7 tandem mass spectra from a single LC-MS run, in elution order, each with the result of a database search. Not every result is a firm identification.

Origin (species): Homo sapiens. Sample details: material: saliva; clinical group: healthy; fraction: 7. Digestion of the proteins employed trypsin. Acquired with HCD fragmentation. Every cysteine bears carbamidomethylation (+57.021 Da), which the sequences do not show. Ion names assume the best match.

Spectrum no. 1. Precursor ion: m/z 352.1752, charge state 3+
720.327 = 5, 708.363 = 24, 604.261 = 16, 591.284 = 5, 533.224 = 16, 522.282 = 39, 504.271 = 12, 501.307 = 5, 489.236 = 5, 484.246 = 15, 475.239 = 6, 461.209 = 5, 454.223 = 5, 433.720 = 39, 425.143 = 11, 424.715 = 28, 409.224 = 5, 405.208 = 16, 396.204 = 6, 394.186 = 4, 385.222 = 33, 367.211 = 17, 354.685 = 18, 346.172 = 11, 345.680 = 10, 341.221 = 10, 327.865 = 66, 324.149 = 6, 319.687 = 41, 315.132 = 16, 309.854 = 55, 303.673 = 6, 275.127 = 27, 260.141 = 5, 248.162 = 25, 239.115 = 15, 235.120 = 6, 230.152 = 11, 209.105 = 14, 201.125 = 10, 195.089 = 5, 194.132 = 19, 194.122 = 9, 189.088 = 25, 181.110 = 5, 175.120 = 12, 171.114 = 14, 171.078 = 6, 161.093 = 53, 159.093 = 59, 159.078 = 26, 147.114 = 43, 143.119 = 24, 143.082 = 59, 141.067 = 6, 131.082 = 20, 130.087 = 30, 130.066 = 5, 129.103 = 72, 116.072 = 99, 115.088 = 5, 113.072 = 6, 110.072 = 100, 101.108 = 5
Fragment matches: y1 +K (147.114) | y2 +T (248.162) | y3 +H (385.222) | y4 +H (522.282) | y5 +W (708.363) | y5 2+ (354.685) | y6 2+ +T (405.208) | y7 2+ +G (433.720) | y8 2+ +T (484.246) | b2 +ST (189.088) | y1-H2O (129.103) | y1-NH3 (130.087) | y2-H2O (230.152) | y2-NH3 2+ (116.072) | y3-H2O (367.211) | y4-H2O (504.271) | y5-H2O 2+ (345.680) | y6-H2O 2+ (396.204) | y7-H2O 2+ (424.715) | y8-H2O 2+ (475.239) | b2-H2O (171.078) | a2 (161.093) | precursor-H2O 3+ (346.172) | int. TG-CO (131.082) | int. TG-H2O (141.067) | int. TG (159.078) | int. HT (239.115) | int. HH (275.127) | int. WH (324.149) | int. WHH (461.209) | K immonium (101.108) | H immonium (110.072) | W immonium (159.093)
Proposed peptide: STGTWHHTK
Assignment confidence: 99%
Elemental formula: C46H67N15O14
Theoretical neutral mass: 1053.4992 Da
Mass error: +4.3 ppm
Protein match: Gigaxonin (GAN, Q9H2C0)
Protein positions: 550-558
Precursor neutral mass: 1053.504 Da

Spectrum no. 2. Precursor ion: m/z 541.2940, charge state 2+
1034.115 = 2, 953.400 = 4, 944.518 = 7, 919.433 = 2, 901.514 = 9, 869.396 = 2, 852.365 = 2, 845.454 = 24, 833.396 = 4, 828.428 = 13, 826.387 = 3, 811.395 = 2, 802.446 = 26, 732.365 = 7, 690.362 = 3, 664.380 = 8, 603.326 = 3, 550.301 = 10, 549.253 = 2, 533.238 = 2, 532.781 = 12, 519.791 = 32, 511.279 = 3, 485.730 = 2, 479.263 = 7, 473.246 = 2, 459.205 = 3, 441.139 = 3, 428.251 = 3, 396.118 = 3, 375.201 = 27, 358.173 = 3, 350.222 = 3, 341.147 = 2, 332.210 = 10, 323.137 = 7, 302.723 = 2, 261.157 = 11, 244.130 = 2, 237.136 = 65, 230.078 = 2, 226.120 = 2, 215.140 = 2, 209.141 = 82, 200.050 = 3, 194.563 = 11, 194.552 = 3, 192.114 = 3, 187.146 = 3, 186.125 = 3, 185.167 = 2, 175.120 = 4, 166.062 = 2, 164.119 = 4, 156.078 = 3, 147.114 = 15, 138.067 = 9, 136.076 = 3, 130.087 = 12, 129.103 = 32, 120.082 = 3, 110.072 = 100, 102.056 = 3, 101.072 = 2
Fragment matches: y1 +K (147.114) | y2 +N (261.157) | y5 +ARN(+0.98) (603.326) | y6 +E (732.365) | y7 +L (845.454) | y8 +V (944.518) | b2 +HV (237.136) | b3 +L (350.222) | b4 +E (479.263) | b5 +A (550.301) | y1-H2O (129.103) | y1-NH3 (130.087) | y2-NH3 (244.130) | y6-NH3 2+ (358.173) | y7-NH3 (828.428) | b3-H2O (332.210) | a2 (209.141) | precursor-NH3 2+ (532.781) | int. N(+0.98)N (230.078) | E immonium (102.056) | H immonium (110.072)
Proposed peptide: HVLEARN(+0.98)NK
Assignment confidence: 60%
Alternative assignments: HVLEAR(+0.98)NNK (prob. 35%)
Same sequence; the site is what is uncertain.
Protein match: E3 ubiquitin-protein ligase RBBP6 (RBBP6, Q7Z6E9)
Protein positions: 1572-1580
Precursor neutral mass: 1080.573 Da

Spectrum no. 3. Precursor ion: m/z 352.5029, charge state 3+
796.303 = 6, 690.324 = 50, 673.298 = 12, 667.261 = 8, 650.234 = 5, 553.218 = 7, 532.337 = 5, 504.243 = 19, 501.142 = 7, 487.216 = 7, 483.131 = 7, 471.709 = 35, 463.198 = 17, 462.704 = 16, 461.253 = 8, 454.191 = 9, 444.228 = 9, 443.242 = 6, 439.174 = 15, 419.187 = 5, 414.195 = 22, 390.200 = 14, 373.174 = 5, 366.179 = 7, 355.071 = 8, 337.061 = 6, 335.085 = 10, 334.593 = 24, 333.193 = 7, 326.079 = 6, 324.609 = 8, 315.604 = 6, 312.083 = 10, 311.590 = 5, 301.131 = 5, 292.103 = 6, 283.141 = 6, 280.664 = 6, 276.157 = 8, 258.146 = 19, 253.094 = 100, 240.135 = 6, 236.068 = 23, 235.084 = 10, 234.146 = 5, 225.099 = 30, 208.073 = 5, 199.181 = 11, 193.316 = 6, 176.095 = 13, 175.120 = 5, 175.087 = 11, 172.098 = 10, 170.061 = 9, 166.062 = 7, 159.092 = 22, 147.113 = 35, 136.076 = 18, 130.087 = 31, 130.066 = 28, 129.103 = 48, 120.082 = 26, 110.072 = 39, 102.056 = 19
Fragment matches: y1 +K (147.113) | y2 +E (276.157) | y3 +N (390.200) | y4 +N (504.243) | y5 +W (690.324) | y6 2+ +H (414.195) | y7 2+ +D (471.709) | b3 +IDH (366.179) | y1-H2O (129.103) | y1-NH3 (130.087) | y2-H2O (258.146) | y3-NH3 (373.174) | y4-NH3 (487.216) | y5-NH3 (673.298) | y7-H2O 2+ (462.704) | y7-NH3 2+ (463.198) | int. DH-CO (225.099) | int. DH (253.094) | int. WN (301.131) | int. DHW (439.174) | int. DHWN (553.218) | E immonium (102.056) | H immonium (110.072) | W immonium (159.092)
Proposed peptide: IDHWNNEK
Assignment confidence: 99%
Elemental formula: C46H66N14O15
Theoretical neutral mass: 1054.4832 Da
Mass error: +3.5 ppm
Protein match: Tumor protein p63-regulated gene 1 protein (TPRG1, Q6ZUI0)
Protein positions: 102-109
Precursor neutral mass: 1054.487 Da

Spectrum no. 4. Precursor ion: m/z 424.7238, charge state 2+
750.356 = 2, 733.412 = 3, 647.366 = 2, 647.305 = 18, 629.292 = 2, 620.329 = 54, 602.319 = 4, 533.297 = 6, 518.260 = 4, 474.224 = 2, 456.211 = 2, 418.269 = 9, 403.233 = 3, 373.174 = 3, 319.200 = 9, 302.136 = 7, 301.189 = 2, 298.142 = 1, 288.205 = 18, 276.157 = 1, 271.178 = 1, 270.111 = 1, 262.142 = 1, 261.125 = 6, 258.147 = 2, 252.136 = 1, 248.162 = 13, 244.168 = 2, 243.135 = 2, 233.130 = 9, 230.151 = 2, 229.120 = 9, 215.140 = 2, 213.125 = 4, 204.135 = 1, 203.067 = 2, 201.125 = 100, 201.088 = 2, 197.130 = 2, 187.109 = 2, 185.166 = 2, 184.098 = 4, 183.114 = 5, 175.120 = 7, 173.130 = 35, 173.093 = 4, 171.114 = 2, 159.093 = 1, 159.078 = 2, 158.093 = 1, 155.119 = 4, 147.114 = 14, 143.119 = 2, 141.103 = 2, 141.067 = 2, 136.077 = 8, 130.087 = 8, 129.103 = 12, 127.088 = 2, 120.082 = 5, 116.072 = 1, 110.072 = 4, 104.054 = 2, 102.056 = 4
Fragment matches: y1 +K (147.114) | y2 +T (248.162) | y3 +A (319.200) | y4 +V (418.269) | y5 +D (533.297) | y6 +S (620.329) | y7 +L (733.412) | b2 +N(+0.98)L (229.120) | y1-H2O (129.103) | y1-NH3 (130.087) | y2-H2O (230.151) | y3-H2O (301.189) | y5-H2O 2+ (258.147) | y6-H2O (602.319) | b3-H2O (298.142) | a2 (201.125) | int. VA-CO (143.119) | int. VA (171.114) | int. AT (173.093) | int. SD (203.067) | int. SDV (302.136) | int. SDVA (373.174)
Proposed peptide: N(+0.98)LSDVATK
Assignment confidence: 99%
Elemental formula: C35H61N9O15
Theoretical neutral mass: 847.4287 Da
Mass error: +5.1 ppm
Protein match: Junction plakoglobin (JUP, P14923)
Protein positions: 378-385
Precursor neutral mass: 847.433 Da

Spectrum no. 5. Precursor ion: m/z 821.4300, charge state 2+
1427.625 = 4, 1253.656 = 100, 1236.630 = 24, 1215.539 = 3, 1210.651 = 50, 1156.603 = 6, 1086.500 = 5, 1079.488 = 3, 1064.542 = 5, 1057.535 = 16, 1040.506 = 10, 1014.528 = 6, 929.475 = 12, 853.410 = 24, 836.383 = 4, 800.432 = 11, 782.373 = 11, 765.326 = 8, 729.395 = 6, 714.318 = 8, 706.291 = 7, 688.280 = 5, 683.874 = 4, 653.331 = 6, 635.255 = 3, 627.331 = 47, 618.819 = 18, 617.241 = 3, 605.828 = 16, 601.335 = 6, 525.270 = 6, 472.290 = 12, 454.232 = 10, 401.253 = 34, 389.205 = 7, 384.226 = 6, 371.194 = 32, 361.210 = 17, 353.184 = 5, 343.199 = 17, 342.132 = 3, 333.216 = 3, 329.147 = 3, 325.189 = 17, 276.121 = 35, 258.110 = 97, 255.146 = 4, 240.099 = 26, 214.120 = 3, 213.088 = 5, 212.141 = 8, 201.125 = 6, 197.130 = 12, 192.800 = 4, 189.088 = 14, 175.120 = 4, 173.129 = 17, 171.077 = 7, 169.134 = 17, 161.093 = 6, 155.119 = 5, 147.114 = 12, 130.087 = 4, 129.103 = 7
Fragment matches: y1 +K (147.114) | y3 +PR(+0.98) (401.253) | y4 +A (472.290) | y5 +E (601.335) | y6 +Q (729.395) | y7 +A (800.432) | y8 +E (929.475) | y9 +Q (1057.535) | y10 +V (1156.603) | y11 +P (1253.656) | y11 2+ (627.331) | y12 2+ +I (683.874) | b2 +TS (189.088) | b3 +S (276.121) | b4 +I (389.205) | y1-H2O (129.103) | y1-NH3 (130.087) | y3-NH3 (384.226) | y9-NH3 (1040.506) | y11-NH3 (1236.630) | y11-NH3 2+ (618.819) | b2-H2O (171.077) | b3-H2O (258.110) | b4-H2O (371.194) | a2 (161.093) | a4 (361.210) | int. PV-CO (169.134) | int. SI-CO (173.129) | int. PV (197.130) | int. SI (201.125) | int. PR(+0.98) (255.146) | int. PVQ (325.189) | int. QEA (329.147) | int. PVQE (454.232) | int. PVQEA (525.270) | int. PVQEAQ (653.331)
Proposed peptide: TSSIPVQEAQEAPR(+0.98)K
Assignment confidence: 99%
Elemental formula: C69H116N20O26
Theoretical neutral mass: 1640.8370 Da
Mass error: +5.2 ppm
Protein match: Uncharacterized protein C6orf132 (C6orf132, Q5T0Z8)
Protein positions: 312-326
Precursor neutral mass: 1640.845 Da

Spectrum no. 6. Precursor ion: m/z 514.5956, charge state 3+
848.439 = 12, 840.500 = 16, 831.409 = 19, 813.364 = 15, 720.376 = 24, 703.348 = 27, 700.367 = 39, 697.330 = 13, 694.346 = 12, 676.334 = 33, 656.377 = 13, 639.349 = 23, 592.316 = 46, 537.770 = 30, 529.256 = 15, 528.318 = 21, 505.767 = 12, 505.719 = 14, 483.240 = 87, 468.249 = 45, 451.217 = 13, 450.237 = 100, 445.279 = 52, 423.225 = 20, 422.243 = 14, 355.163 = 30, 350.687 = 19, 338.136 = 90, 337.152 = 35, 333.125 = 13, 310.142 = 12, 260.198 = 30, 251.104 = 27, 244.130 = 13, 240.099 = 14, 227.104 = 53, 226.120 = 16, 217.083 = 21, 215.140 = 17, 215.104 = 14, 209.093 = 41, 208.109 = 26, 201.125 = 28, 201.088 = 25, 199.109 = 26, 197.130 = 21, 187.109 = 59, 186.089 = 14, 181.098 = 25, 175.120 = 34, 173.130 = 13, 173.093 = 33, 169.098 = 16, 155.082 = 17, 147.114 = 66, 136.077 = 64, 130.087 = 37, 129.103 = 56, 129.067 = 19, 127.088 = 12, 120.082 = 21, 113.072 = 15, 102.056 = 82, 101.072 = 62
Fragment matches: y1 +K (147.114) | y2 +L (260.198) | y4 +GQ (445.279) | y5 +M(+15.99) (592.316) | y6 +Q (720.376) | y7 +Q (848.439) | y9 2+ +PE (537.770) | b2 +QP (226.120) | b3 +E (355.163) | b4 +L (468.249) | b6 +PE (694.346) | y1-H2O (129.103) | y1-NH3 (130.087) | y5-CH4SO (528.318) | y6-CH4SO (656.377) | y6-NH3 (703.348) | y7-NH3 (831.409) | y9-CH4SO 2+ (505.767) | y9-NH3 2+ (529.256) | b2-H2O (208.109) | b2-NH3 (209.093) | b3-H2O (337.152) | b3-NH3 (338.136) | b4-H2O (450.237) | b4-NH3 (451.217) | b6-H2O (676.334) | a1 (101.072) | int. GQ (186.089) | int. PE-CO (199.109) | int. PE (227.104) | int. QM(+15.99)G (333.125) | E immonium (102.056)
Proposed peptide: QPELPEQQM(+15.99)GQLK
Assignment confidence: 99%
Elemental formula: C65H108N18O23S
Theoretical neutral mass: 1540.7555 Da
Mass error: +6.1 ppm
Protein match: Involucrin (IVL, P07476)
Protein positions: 302-314
Precursor neutral mass: 1540.765 Da

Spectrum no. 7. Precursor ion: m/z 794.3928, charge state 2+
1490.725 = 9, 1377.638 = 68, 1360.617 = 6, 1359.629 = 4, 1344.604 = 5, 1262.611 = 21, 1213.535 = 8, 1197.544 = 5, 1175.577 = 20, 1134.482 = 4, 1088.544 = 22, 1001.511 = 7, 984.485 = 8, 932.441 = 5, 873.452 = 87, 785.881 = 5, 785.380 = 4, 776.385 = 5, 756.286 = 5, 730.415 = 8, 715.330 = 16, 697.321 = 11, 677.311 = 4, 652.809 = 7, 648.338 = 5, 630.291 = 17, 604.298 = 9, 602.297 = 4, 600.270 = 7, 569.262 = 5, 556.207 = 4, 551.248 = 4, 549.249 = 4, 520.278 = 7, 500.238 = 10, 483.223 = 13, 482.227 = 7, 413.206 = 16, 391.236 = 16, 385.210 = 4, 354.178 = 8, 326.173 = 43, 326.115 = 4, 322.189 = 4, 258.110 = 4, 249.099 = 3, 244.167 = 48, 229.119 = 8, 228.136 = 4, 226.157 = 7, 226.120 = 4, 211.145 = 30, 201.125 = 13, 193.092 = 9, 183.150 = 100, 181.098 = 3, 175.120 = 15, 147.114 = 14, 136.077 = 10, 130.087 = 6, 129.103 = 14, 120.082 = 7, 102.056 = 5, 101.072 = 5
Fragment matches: y1 +K (147.114) | y2 +P (244.167) | y3 +F (391.236) | y4 +Q(+0.98) (520.278) | y5 +Q (648.338) | y7 +PQ (873.452) | y8 +Q (1001.511) | y9 +S (1088.544) | y10 +S (1175.577) | y11 +S (1262.611) | y12 +D (1377.638) | y13 +I (1490.725) | b2 +PI (211.145) | b3 +D (326.173) | b4 +S (413.206) | b5 +S (500.238) | b7 +SQ (715.330) | b11 (1197.544) | b12 +F (1344.604) | y1-H2O (129.103) | y1-NH3 (130.087) | y2-H2O (226.157) | y8-NH3 (984.485) | y12-H2O (1359.629) | y12-NH3 (1360.617) | b5-H2O (482.227) | b6-H2O (569.262) | b7-H2O (697.321) | a2 (183.150) | a4 (385.210) | precursor-H2O 2+ (785.380) | precursor-NH3 2+ (785.881) | int. ID-CO (201.125) | int. QP (226.120) | int. ID (229.119) | int. QQ(+0.98) (258.110) | int. QPQ (354.178) | int. PQQQ(+0.98) (483.223) | int. PQQQ(+0.98)F (630.291) | Q immonium (101.072) | F immonium (120.082)
Proposed peptide: PIDSSSQPQQQ(+0.98)FPK
Assignment confidence: 95%
Elemental formula: C69H106N18O25
Theoretical neutral mass: 1586.7577 Da
Mass error: +8.4 ppm
Protein match: Zinc finger protein 185 (ZNF185, O15231)
Protein positions: 94-107
Precursor neutral mass: 1586.771 Da